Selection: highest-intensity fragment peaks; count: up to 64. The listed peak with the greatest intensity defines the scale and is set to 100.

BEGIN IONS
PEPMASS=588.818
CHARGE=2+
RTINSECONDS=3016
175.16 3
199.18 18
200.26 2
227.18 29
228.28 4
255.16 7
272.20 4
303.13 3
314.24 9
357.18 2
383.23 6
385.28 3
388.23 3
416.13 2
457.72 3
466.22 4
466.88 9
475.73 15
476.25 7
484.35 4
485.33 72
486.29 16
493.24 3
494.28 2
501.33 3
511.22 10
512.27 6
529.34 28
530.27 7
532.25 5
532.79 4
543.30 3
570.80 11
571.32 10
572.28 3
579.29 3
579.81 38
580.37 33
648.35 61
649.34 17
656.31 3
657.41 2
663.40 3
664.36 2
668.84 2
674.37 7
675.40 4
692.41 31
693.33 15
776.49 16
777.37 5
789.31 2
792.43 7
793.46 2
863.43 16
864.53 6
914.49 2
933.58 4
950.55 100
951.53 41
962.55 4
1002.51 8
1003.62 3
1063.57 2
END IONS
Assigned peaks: 175.16 (y1); 199.18 (a2); 227.18 (b2); 314.24 (b3); 383.23 (b4-H2O); 388.23 (y3); 466.88 (y8-H2O++); 475.73 (y8++); 485.33 (y4); 486.29 (y4 isotope); 501.33 (a5); 511.22 (b5-H2O); 529.34 (b5); 530.27 (b5 isotope); 579.81 (precursor-H2O++); 648.35 (y5); 649.34 (y5 isotope); 674.37 (b6-H2O); 692.41 (b6); 693.33 (b6 isotope); 776.49 (y6); 777.37 (y6 isotope); 789.31 (b7); 863.43 (y7); 864.53 (y7 isotope); 950.55 (y8); 951.53 (y8 isotope); 1002.51 (b9); 1003.62 (b9 isotope); 1063.57 (y9)
Top candidate: ILSSQYPNVR (99%)
Calculated monoisotopic mass: 1175.6299 Da | Observed mass: 1175.621 Da

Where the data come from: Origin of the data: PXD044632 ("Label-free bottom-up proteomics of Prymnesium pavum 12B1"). The sample analysed here came from Prymnesium parvum. The proteins underwent trypsin digestion. The measurements used Orbitrap Fusion as the mass spectrometer and CID for fragmentation. Fragment m/z values are accurate only to about 0.5.